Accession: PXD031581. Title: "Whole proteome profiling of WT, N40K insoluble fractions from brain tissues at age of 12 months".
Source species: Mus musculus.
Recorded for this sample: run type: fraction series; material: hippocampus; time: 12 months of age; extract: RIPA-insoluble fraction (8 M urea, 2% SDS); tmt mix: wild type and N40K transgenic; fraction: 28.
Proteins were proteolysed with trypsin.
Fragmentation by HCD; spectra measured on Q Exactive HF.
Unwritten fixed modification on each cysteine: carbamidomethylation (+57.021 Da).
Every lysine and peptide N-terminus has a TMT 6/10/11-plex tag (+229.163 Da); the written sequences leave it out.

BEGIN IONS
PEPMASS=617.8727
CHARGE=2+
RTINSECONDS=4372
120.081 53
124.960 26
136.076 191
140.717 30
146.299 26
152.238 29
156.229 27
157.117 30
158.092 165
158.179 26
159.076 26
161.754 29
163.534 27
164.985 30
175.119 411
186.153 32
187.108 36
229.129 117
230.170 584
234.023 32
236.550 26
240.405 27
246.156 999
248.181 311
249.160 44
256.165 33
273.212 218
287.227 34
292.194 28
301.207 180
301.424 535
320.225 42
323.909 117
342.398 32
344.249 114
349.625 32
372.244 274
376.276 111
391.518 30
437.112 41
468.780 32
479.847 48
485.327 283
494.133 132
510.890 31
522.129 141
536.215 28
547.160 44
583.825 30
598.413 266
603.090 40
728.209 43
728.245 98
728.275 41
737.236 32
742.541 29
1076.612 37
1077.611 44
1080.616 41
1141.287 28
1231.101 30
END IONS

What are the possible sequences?
1. AALLYLDAR (confidence 95%)

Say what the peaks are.
y1 = 175.119, y2 = 246.156, b1 = 301.207, b2 = 372.244, b3 = 485.327, b4 = 598.413, y1-17 = 158.092, y2-17 = 229.129, a1 = 273.212, a2 = 344.249, Imm-Y = 136.076, cleaved tag = 230.170

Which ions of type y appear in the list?
y1 and y2.